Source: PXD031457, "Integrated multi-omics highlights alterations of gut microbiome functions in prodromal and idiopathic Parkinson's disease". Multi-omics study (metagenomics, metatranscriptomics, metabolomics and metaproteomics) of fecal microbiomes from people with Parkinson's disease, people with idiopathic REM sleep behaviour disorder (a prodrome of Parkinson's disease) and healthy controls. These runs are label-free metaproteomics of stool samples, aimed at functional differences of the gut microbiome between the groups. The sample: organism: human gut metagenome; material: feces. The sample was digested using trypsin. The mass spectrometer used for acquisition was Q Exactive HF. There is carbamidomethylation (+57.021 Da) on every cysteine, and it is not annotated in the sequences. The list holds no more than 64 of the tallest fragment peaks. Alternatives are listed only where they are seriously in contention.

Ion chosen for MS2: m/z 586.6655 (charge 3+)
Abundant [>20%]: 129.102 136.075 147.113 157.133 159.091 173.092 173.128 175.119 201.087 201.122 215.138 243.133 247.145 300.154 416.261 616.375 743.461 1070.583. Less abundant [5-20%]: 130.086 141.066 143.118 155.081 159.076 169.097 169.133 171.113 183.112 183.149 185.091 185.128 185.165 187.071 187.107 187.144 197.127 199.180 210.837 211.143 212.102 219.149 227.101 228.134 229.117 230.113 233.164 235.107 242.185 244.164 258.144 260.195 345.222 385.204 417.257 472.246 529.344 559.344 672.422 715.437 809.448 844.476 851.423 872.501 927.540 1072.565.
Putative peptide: AEVFLKPEEVSLAIGR [0.99]
PTMs: none
Elemental formula: C80H132N20O24
Precursor error: +1.3 ppm
Explained intensity: 28%
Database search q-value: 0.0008
Neutral mass: 1756.975 Da
Order not shown by the fragments: A1-E2, F4-K6, P7-E8, I14-G15
Assigned peaks:
ion	m/z
y10	1070.58
b2	201.09
a2	173.09
y1	175.12
y4	416.26
y6	616.38
b3	300.15
y5	529.34
y3	345.22
y8	844.48
y7	715.44